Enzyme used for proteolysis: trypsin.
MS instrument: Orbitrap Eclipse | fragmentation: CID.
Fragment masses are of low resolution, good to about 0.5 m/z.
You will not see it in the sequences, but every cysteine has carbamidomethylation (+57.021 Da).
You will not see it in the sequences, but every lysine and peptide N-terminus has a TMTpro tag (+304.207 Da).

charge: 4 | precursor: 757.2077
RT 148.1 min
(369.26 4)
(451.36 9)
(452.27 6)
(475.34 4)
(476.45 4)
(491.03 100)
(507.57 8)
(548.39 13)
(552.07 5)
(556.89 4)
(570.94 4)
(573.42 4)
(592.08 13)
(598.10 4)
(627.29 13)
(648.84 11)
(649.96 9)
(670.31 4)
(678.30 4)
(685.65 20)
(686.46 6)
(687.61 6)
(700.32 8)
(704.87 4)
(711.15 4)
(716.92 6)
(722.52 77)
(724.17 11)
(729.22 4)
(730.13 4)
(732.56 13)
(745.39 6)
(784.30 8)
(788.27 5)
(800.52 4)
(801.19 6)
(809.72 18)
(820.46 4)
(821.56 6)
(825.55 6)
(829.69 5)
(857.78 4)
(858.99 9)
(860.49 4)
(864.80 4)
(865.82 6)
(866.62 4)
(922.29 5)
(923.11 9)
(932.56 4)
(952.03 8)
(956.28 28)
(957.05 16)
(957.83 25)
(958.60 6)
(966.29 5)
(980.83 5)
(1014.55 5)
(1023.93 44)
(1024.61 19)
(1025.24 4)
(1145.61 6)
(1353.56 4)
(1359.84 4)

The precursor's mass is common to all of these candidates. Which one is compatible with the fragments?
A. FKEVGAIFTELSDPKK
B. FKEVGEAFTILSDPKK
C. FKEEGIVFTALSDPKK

B - FKEVGEAFTILSDPKK. Count the b and y ions that match: 18 for A, 20 for B and 14 for C.

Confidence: secure
Marked peaks: y(1) at 451.36 | y(3) at 980.83 | y(3)^2 at 491.03 | y(4)^2 at 548.39 | y(5)^2 at 592.08 | y(6)^2 at 648.84 | y(10)^2 at 864.80 | y(12)^2 at 957.83 | y(15)^3 at 858.99 | b(4)^2 at 556.89 | b(7)^2 at 685.65 | b(9)^2 at 809.72 | b(12)^2 at 966.29 | b(13)^2 at 1023.93